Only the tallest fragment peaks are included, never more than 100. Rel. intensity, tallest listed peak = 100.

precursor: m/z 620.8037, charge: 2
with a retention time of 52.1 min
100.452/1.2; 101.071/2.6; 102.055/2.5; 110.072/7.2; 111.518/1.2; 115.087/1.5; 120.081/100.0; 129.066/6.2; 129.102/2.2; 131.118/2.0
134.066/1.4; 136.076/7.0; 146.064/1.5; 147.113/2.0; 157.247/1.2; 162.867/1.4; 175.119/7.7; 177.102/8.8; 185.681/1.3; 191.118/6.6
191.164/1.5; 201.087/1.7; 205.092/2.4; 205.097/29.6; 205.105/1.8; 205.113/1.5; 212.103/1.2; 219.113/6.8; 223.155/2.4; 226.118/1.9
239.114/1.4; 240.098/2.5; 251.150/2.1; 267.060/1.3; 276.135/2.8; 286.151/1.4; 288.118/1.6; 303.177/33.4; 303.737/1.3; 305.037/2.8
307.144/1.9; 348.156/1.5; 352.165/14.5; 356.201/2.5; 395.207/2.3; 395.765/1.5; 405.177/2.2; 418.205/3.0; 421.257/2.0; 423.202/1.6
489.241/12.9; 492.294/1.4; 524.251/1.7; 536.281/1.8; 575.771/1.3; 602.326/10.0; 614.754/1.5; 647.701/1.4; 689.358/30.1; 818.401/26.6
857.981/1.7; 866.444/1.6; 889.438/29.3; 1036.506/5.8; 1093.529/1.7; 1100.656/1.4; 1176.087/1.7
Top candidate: FGFAESIAN[+0.9840]QR (prob. 98%)
Mods: deamidation on N9
Molecular formula: C55H81N15O18
Monoisotopic mass: 1239.5884 Da
Share of listed intensity explained: 80%
Backbone bonds with an ion: 10 of 10
From protein: Exosome complex component RRP45 (EXOSC9, Q06265)
Location: 282-292
Order not shown by the fragments: none
Identified fragments:
175.119 y1
303.177 y2
418.205 y3
489.241 y4
602.326 y5
689.358 y6
818.401 y7
889.438 y8
1036.506 y9
1093.529 y10
205.097 b2
352.165 b3
423.202 b4
286.151 y2-NH3
177.102 a2
395.207 a4
191.118 internal FA-CO
201.087 internal AE
219.113 internal FA
276.135 internal GFA
288.118 internal AES
348.156 internal FAE
405.177 internal GFAE
101.071 Imm-Q
102.055 Imm-E
120.081 Imm-F

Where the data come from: Sampled organism(s): Homo sapiens. Sample conditions: strain: U2OS; material: cells; method: Q Exactive HF; fraction: F2. Enzymatic digestion was performed using trypsin. Fragmented by HCD.